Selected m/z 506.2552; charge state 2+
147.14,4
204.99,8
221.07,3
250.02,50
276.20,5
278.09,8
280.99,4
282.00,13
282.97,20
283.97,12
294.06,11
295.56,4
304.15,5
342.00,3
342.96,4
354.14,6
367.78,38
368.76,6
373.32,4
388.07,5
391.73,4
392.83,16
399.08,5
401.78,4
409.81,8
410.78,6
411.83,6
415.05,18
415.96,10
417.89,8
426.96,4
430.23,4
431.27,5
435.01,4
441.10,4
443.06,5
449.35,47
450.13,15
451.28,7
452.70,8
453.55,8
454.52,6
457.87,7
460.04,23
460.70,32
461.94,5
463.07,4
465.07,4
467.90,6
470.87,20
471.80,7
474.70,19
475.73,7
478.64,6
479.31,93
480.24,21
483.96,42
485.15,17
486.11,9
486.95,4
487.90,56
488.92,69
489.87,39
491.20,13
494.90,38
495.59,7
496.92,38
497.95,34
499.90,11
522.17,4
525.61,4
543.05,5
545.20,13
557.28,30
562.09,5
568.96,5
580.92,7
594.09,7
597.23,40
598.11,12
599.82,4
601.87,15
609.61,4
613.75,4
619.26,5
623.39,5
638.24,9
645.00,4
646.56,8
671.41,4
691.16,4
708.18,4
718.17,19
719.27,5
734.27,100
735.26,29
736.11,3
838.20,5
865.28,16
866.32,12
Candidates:
#1 (+57.02)-GYHFGVFK (75%)
#2 another sequence or form (25%)
Annotated peaks: y6 = 734.27; a2 = 250.02; y7++ = 449.35; y5 = 597.23; p-H2O++ = 496.92; y6++ = 367.78; y6 iso1 = 735.26; b6 = 718.17; b3 = 415.05; b7 = 865.28; y4 = 450.13; y5 iso1 = 598.11; y2 = 294.06; b2 = 278.09; b5 = 619.26; b4 = 562.09; b6 iso1 = 719.27; y1 = 147.14

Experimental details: organism=Pieris rapae rapae. Sample details: health: wild-caught adult male. Enzyme used for proteolysis: trypsin. For these measurements the instrument was Orbitrap Fusion Lumos and fragmentation was done by CID. Fragment masses are of low resolution, good to about 0.5 m/z.